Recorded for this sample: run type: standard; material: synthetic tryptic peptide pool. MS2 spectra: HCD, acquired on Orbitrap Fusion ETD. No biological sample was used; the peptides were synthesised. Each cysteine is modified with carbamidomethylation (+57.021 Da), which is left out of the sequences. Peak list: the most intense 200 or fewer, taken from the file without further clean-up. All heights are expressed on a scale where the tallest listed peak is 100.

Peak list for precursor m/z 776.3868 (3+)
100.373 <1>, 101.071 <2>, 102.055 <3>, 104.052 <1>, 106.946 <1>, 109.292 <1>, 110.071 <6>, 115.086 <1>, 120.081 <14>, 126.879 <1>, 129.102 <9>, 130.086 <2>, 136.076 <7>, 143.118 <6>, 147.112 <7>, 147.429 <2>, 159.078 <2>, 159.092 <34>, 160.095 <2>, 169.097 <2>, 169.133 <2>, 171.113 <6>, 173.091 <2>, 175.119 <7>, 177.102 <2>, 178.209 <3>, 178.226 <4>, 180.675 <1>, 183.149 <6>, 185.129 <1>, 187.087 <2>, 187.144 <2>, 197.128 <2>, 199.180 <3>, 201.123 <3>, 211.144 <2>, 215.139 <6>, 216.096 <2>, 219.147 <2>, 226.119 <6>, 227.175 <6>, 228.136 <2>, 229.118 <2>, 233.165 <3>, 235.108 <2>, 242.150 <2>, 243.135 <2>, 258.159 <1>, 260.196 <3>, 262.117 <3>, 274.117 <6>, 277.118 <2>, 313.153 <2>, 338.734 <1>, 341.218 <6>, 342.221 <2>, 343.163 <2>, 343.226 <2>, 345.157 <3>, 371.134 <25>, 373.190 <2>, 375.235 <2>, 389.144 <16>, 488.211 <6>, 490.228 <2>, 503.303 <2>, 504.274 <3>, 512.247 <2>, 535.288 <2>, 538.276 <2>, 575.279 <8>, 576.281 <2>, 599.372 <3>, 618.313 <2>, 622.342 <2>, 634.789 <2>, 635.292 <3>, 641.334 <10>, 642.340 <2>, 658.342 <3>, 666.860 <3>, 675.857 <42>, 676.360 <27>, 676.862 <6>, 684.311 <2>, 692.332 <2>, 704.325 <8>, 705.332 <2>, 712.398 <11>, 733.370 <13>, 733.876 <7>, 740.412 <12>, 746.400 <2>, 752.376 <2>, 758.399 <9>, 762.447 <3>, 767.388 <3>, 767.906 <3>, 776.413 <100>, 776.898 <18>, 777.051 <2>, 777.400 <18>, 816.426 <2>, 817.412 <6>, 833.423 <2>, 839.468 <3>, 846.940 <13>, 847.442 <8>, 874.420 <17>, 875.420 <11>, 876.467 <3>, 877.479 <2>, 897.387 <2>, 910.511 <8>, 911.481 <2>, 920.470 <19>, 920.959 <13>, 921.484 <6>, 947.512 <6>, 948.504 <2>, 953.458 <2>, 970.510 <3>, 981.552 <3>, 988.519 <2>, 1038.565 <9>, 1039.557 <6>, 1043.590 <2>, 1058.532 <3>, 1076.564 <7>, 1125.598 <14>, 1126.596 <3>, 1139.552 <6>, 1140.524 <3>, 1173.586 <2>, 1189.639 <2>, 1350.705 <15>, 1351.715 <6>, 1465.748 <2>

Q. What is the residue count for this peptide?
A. It contains 22 residues.

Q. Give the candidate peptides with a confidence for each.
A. DSWVFGGIDPQSGAAVVHETVR - 99%

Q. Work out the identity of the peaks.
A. imm. Q = 101.071 | imm. E = 102.055 | imm. H = 110.071 | imm. F = 120.081 | internal-GI-CO = 143.118 | imm. W = 159.092 | imm. W iso1 = 160.095 | internal-GI = 171.113 | y1 = 175.119 | internal-TV = 201.123 | internal-QS = 216.096 | internal-PQ = 226.119 | internal-GGI = 228.136 | internal-ID = 229.118 | internal-AAV = 242.150 | internal-FGG = 262.117 | internal-SW = 274.117 | internal-PQS = 313.153 | internal-AAVV = 341.218 | internal-AAVV iso1 = 342.221 | internal-GGID = 343.163 | b3-H2O = 371.134 | internal-SWV = 373.190 | y3 = 375.235 | b3 = 389.144 | b4 = 488.211 | y4 = 504.274 | internal-PQSGAA = 512.247 | y12-H2O^2+ = 618.313 | b5 = 635.292 | y5 = 641.334 | y5 iso1 = 642.340 | y13-H2O^2+ = 666.860 | y13^2+ = 675.857 | y13^2+ iso1 = 676.360 | y13^2+ iso2 = 676.862 | y14^2+ = 733.370 | y14^2+ iso1 = 733.876 | y6 = 740.412 | y7 = 839.468 | y17^2+ = 846.940 | y17^2+ iso1 = 847.442 | y8 = 910.511 | y18-H2O^2+ = 911.481 | y18^2+ = 920.470 | y18^2+ iso1 = 920.959 | y9 = 981.552 | y10 = 1038.565 | y10 iso1 = 1039.557 | y11 = 1125.598 | y11 iso1 = 1126.596 | y13 = 1350.705 | y13 iso1 = 1351.715 | y14 = 1465.748

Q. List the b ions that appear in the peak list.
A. b3, b4 and b5.